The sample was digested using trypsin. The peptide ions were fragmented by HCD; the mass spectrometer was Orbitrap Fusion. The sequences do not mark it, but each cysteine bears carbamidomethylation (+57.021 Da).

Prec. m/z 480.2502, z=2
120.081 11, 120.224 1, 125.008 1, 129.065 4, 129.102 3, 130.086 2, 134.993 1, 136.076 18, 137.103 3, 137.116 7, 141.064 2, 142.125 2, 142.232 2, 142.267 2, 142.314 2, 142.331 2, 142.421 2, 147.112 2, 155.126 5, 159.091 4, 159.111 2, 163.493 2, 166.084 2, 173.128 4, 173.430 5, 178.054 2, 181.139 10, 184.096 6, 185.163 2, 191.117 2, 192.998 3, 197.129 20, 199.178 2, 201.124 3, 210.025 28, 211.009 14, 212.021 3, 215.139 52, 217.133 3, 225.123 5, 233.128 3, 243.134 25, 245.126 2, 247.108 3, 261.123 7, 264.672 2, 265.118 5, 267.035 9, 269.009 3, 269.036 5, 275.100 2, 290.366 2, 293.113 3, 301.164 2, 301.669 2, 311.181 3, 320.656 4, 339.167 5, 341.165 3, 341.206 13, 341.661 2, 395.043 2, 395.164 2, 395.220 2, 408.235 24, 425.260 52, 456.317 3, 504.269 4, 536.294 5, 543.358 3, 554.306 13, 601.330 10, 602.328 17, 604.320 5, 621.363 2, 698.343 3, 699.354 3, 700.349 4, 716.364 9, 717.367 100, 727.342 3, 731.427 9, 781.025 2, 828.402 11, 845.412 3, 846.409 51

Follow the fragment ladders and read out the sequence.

The precursor sits at m/z 480.2502 with charge 2+, so the neutral mass is 958.486 Da.

From a start of water plus a proton (19.018), the y ions read from the C-terminal end:
y1 181.139: +162.121 = R(+6.02)
y3 425.260: +244.121 = a gap, perhaps F + P, or L/I + M
y4 554.306: +129.046 = E
y5 717.367: +163.061 = Y
y6 846.409: +129.042 = E
What remains between the final y ion and the whole peptide (MH+)? 113.08 = L/I

Putting the steps together: LEYE<gap 244.121>R[+6.0201]. This is not a full sequence. Any L could be I.

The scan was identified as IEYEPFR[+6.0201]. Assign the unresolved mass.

PF accounts for the 244.121 gap (calc. 244.121).
The peptide's calculated mass is 958.486 Da.

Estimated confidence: 99%
Peaks accounted for: 120.08 [imm. F]; 136.08 [imm. Y]; 181.14 [y1+]; 215.14 [a2+]; 217.13 [internal PF-CO]; 225.12 [b2-H2O+]; 243.13 [b2+]; 245.13 [internal PF]; 265.12 [internal EY-CO]; 293.11 [internal EY]; 311.18 [y2-NH3+]; 408.24 [y3-NH3+]; 425.26 [y3+]; 536.29 [y4-H2O+]; 554.31 [y4+]; 699.35 [y5-H2O+]; 717.37 [y5+]; 828.40 [y6-H2O+]; 846.41 [y6+]